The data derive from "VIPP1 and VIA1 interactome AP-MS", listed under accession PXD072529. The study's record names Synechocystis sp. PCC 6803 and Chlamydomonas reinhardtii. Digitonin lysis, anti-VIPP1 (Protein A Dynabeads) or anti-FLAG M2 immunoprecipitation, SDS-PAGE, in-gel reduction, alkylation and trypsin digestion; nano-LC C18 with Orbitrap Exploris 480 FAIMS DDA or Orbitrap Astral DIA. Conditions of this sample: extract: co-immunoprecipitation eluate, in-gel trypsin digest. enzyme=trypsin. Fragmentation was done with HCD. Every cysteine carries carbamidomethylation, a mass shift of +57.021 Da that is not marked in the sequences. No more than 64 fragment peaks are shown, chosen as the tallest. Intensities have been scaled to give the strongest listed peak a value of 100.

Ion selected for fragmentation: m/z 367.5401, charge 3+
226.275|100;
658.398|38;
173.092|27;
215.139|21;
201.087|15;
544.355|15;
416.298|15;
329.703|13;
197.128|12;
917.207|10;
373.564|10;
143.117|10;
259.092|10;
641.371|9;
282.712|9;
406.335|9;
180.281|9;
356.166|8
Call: AEEINQLRK (prob. 99%)
Mods: none | Calculated monoisotopic mass: 1099.5986 Da | Explained intensity: 39% | Protein's organism: Chlamydomonas reinhardtii | Measured neutral mass: 1099.598 Da
Peak identities:
mz,ion
173.092,a2
201.087,b2
329.703,y5^2
416.298,y3
544.355,y4
641.371,y5-NH3
658.398,y5